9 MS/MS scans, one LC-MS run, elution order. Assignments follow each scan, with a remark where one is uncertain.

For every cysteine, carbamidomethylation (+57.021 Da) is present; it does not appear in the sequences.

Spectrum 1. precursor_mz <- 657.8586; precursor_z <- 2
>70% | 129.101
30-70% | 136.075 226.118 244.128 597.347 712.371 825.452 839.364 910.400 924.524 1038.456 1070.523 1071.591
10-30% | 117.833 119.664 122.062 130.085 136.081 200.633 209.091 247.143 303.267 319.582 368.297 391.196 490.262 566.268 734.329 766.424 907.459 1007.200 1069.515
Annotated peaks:
mz,ion
597.347,y_5
712.371,y_6
825.452,y_7
924.524,y_8
1071.591,y_9
244.128,b_2
391.196,b_3
490.262,b_4
129.101,y_1-H2O
130.085,y_1-NH3
226.118,b_2-H2O
Interpretation: DKFVLN[Deamidated]HNAKK
Match confidence: 95%
Alternative assignments: none
Modified residues: deamidation on N6

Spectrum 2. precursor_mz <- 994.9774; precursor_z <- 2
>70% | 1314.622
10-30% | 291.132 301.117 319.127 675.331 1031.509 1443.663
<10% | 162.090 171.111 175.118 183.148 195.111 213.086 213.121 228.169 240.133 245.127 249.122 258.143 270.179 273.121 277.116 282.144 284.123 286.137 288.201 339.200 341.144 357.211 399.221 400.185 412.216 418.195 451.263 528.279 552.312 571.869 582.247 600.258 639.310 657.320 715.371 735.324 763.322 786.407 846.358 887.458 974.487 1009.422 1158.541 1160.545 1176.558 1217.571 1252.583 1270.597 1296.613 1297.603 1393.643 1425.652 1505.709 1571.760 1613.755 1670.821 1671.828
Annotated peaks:
mz,ion
175.118,y_1
288.201,y_2
451.263,y_3
552.312,y_4
715.371,y_5
786.407,y_6
887.458,y_7
974.487,y_8
1031.509,y_9
1160.545,y_10
1217.571,y_11
1314.622,y_12
1443.663,y_13
1571.760,y_14
1670.821,y_15
319.127,b_2
418.195,b_3
675.331,b_5
1296.613,y_12-H2O
1297.603,y_12-NH3
1425.652,y_13-H2O
301.117,b_2-H2O
400.185,b_3-H2O
528.279,b_4-H2O
657.320,b_5-H2O
162.090,a_1
291.132,a_2
228.169,internal VK
240.133,internal KE-H2O
258.143,internal KE
284.123,internal EPG
339.200,internal EVK-H2O
341.144,internal PGEG
357.211,internal EVK
412.216,internal KEPG
1671.828,y_15 iso1
Interpretation: [Acetyl]-FEVKEPGEGSTAYTYIR
Match confidence: 85%
Alternative assignments: none
Modified residues: acetylation on the N-terminus

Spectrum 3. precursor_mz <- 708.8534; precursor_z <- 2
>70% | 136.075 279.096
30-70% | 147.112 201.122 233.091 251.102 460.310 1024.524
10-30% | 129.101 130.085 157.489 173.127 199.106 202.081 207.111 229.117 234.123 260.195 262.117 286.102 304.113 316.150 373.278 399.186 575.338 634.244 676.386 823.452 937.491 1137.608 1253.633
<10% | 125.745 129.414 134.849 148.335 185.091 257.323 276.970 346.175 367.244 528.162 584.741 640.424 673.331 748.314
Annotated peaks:
mz,ion
147.112,y_1
260.195,y_2
373.278,y_3
460.310,y_4
575.338,y_5
676.386,y_6
823.452,y_7
937.491,y_8
1024.524,y_9
1137.608,y_10
279.096,b_2
129.101,y_1-H2O
130.085,y_1-NH3
251.102,a_2
173.127,internal LS-CO
201.122,internal LS
202.081,internal SN
229.117,internal DL
234.123,internal NF-CO
262.117,internal NF
286.102,internal TDS-H2O
304.113,internal TDS
316.150,internal DLS
136.075,immonium Y
Interpretation: YDLSNFTDSIIK picked at isotope +1
Match confidence: 99%
Alternative assignments: none
Modified residues: none

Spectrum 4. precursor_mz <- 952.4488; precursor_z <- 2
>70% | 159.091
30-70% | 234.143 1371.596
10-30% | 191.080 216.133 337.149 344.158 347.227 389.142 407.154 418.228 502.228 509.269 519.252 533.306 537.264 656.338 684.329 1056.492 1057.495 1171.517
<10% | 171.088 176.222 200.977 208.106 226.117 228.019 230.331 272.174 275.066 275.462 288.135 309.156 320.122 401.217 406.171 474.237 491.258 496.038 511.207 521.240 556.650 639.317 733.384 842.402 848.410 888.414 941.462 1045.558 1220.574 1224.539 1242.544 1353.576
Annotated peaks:
mz,ion
234.143,y_2
347.227,y_3
533.306,y_4
733.384,y_6
848.410,y_7
1220.574,y_11
337.149,b_3
537.264,b_5
684.329,b_6
842.402,b_8
941.462,b_9
1056.492,b_10
1171.517,b_11
1242.544,b_12
1371.596,b_13
216.133,y_2-H2O
320.122,b_3-NH3
406.171,b_4-H2O
407.154,b_4-NH3
519.252,b_5-H2O
1224.539,b_12-H2O
1353.576,b_13-H2O
509.269,a_5
656.338,a_6
159.091,immonium W
1057.495,b_10 iso1
Interpretation: KGESIFTGVDDAEWLSK, carrying a sodium ion in place of a proton (+21.982 Da) at an undetermined site
Match confidence: 90%
Alternative assignments: none

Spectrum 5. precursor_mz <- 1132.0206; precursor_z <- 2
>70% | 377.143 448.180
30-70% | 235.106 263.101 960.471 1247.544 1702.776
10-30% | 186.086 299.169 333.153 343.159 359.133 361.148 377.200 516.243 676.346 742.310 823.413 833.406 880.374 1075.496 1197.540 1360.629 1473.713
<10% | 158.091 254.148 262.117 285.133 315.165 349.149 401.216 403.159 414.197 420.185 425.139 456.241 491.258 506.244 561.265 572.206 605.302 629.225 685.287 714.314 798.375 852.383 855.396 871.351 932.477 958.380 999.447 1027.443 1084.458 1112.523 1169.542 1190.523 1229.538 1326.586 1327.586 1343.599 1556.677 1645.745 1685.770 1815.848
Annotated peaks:
mz,ion
377.200,y_3
506.244,y_4
676.346,y_6
823.413,y_7
960.471,y_8
1075.496,y_9
1190.523,y_10
1247.544,y_11
1360.629,y_12
1473.713,y_13
1645.745,y_15
1702.776,y_16
1815.848,y_17
263.101,b_2
377.143,b_3
448.180,b_4
561.265,b_5
1229.538,y_11-H2O
1343.599,y_12-NH3
359.133,b_3-H2O
235.106,a_2
349.149,a_3
420.185,a_4
158.091,internal NA-CO
186.086,internal NA
262.117,internal FN
285.133,internal HF
299.169,internal NAI
333.153,internal FNA
343.159,internal IGGD
425.139,internal GDDH
Interpretation: DFNAIGGDLIGDDHFGLESE[Methyl]K
Match confidence: 85%
Alternative assignments: none
Modified residues: methylation on E20

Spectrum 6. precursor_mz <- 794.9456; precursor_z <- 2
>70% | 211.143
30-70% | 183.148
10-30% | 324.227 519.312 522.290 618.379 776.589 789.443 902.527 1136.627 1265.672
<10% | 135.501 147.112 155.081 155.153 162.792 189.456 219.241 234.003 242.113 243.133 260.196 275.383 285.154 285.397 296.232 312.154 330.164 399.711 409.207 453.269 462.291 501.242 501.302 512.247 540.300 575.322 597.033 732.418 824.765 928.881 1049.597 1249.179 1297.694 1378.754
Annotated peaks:
mz,ion
147.112,y_1
260.196,y_2
462.291,y_4
519.312,y_5
618.379,y_6
732.418,y_7
789.443,y_8
902.527,y_9
1049.597,y_10
1136.627,y_11
1265.672,y_12
1378.754,y_13
211.143,b_2
324.227,b_3
453.269,b_4
540.300,b_5
501.302,y_5-H2O
522.290,b_5-H2O
183.148,a_2
296.232,a_3
243.133,internal LE
285.154,internal LGN
312.154,internal LES-H2O
330.164,internal LES
Interpretation: [Delta:H(2)C(2)]-LALESFLGNVGTTLK
Match confidence: 85%
Alternative assignments: none
Modified residues: an acetaldehyde adduct on the N-terminus

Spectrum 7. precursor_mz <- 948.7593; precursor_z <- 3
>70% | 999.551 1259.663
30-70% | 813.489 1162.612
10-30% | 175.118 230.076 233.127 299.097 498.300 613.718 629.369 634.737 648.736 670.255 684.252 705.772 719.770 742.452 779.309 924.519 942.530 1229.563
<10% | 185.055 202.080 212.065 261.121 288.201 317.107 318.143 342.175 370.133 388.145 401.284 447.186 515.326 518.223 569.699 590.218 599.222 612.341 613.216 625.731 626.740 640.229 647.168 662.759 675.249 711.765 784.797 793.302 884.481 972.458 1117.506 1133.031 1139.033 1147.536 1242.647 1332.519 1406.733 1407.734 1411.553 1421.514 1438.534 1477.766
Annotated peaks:
mz,ion
175.118,y_1
288.201,y_2
401.284,y_3
515.326,y_4
629.369,y_5
742.452,y_6
813.489,y_7
942.530,y_8
999.551,y_9
1162.612,y_10
1259.663,y_11
1406.733,y_12
1477.766,y_13
1147.536,y_21^2
230.076,b_2
317.107,b_3
388.145,b_4
1438.534,b_14
498.300,y_4-NH3
612.341,y_5-NH3
924.519,y_8-H2O
1242.647,y_11-NH3
212.065,b_2-H2O
299.097,b_3-H2O
370.133,b_4-H2O
590.218,b_6-H2O
1421.514,b_14-NH3
202.080,a_2
233.127,internal PY-CO
261.121,internal PY
318.143,internal PYG
342.175,internal LNN
447.186,internal PYGE
518.223,internal PYGEA
Interpretation: DNSAYGYLSESAAAFPYGEALNNILR with a calcium ion in place of two protons (+37.947 Da); the site is not settled
Match confidence: 90%
Alternative assignments: none

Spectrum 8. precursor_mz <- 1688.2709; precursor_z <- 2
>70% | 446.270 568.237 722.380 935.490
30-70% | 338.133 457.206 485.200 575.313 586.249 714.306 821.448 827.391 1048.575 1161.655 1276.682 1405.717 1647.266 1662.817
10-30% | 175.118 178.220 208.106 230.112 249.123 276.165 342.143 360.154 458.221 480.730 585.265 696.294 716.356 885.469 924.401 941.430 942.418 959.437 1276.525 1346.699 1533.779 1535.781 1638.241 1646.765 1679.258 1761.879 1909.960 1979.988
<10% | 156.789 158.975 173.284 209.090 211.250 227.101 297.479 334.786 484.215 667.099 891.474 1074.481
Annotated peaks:
mz,ion
175.118,y_1
276.165,y_2
446.270,y_4
575.313,y_5
722.380,y_6
821.448,y_7
935.490,y_8
1048.575,y_9
1161.655,y_10
1276.682,y_11
1405.717,y_12
1533.779,y_13
1662.817,y_14
1761.879,y_15
1979.988,y_17
959.437,b_8
208.106,b_2-H2O
209.090,b_2-NH3
338.133,b_3-NH3
484.215,b_4-H2O
485.200,b_4-NH3
585.265,b_5-H2O
586.249,b_5-NH3
714.306,b_6-NH3
827.391,b_7-NH3
941.430,b_8-H2O
942.418,b_8-NH3
1679.258,parent-NH3^2
227.101,internal PE
230.112,internal TQ
249.123,internal FT
458.221,internal TQID
716.356,internal PEFTQI
Interpretation: QPEFTQIDCEM[Oxidation]AFVEQEDILNVFEGLTR picked at isotope +1
Match confidence: 99%
Alternative assignments: none
Modified residues: oxidation on M11

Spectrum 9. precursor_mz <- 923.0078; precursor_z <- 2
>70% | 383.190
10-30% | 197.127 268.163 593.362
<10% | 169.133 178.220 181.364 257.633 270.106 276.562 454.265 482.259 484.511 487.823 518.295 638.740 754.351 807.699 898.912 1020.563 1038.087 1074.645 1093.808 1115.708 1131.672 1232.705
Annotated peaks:
mz,ion
593.362,y_5
1074.645,y_10
1131.672,y_11
1232.705,y_12
197.127,b_2
268.163,b_3
383.190,b_4
482.259,b_5
169.133,a_2
454.265,a_5
Interpretation: [Delta:H(2)C(2)]-IGADVMTGPLSAIYGLLK
Match confidence: 40%
Alternative assignments: none

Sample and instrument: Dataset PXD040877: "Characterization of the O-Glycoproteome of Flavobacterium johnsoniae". The sample was prepared from Flavobacterium johnsoniae UW101. Recorded for this sample: strain: UW101; material: soluble fraction; extract: SDS-PAGE gel bands, trypsin digest. Protein cleavage by trypsin. Measurements were performed with Orbitrap Fusion Lumos as the instrument.